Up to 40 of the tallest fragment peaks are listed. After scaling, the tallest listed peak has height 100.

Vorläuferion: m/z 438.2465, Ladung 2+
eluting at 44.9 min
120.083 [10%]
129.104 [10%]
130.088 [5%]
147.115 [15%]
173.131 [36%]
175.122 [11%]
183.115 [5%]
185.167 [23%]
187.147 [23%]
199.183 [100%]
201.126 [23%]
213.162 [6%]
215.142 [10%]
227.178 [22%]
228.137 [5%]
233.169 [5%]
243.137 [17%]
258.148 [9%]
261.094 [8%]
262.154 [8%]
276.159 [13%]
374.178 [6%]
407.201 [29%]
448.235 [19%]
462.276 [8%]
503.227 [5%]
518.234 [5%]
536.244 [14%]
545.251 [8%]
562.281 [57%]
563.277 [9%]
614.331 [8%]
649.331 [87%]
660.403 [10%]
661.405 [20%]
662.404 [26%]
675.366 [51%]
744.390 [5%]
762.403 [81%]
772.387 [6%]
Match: LSINWSR - confident, 99%
Elemental formula: C39H62N12O11
Error: +14.1 ppm
Share of listed intensity explained: 38%
Precursor neutral mass: 874.478 Da
Peaks accounted for: 173.131 -> a2 | 175.122 -> y1 | 183.115 -> b2-H2O | 201.126 -> b2 | 262.154 -> y2 | 448.235 -> y3 | 545.251 -> y4-NH3 | 562.281 -> y4 | 614.331 -> b5 | 675.366 -> y5 | 744.390 -> y6-H2O | 762.403 -> y6

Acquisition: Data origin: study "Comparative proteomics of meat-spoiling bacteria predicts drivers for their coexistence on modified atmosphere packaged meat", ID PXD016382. The sample: material: bacterial cells; medium: meat simulation medium; time: exponential growth phase. Protease used: trypsin. MS2 spectra: HCD, acquired on Q Exactive HF-X.